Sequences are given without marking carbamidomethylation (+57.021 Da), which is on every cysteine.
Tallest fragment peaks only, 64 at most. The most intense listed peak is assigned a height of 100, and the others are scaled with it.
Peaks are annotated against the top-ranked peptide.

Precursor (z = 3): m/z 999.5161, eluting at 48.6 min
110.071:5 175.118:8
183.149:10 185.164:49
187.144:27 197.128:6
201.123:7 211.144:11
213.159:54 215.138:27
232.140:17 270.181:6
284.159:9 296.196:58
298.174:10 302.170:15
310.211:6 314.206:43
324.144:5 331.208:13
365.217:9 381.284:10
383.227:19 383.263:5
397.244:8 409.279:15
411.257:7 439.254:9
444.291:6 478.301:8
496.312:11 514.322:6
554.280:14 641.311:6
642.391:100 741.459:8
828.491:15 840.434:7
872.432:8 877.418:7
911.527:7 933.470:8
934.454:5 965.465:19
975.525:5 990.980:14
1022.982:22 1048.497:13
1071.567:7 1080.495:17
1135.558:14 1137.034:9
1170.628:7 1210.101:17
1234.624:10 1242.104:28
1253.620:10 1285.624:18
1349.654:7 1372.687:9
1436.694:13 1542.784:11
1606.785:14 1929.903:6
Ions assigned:
175.118 y1
232.140 y2
331.208 y3
444.291 y4
642.391 y6
741.459 y7
975.525 y9
1135.558 y10
1234.624 y11
1349.654 y12
1436.694 y13
1606.785 y15
872.432 y16^2
965.465 y17^2
1022.982 y18^2
1080.495 y19^2
1137.034 y20^2
1242.104 y22^2
1285.624 y23^2
213.159 b2
314.206 b3
514.322 b5
296.196 b3-H2O
409.279 b4-H2O
496.312 b5-H2O
185.164 a2
183.149 PL-CO internal
187.144 LT-CO internal
197.128 VP internal
201.123 IS internal
211.144 PL internal
215.138 LT internal
270.181 IVG internal
284.159 TIS-H2O internal
298.174 ISP internal
302.170 TIS internal
324.144 WH internal
411.257 ISPL internal
439.254 PLLD internal
554.280 PLLDD internal
110.071 H immonium
Peptide matches:
* VLTISPLLDDWHGISDVCM(diox)AVPTIVGR	very likely, 90%
Modifications: dioxidation on M19; Elemental formula: C132H214N34O41S2; Calculated monoisotopic mass: 2995.5147 Da; Precursor mass error: +3.9 ppm; Cleavages seen: 21 of 26; Precursor neutral mass: 2995.526 Da

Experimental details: Recorded for this sample: organism: Homo sapiens; material: ancient dental calculus; protein fraction: insoluble (GuHCl). Proteolytic enzyme: trypsin.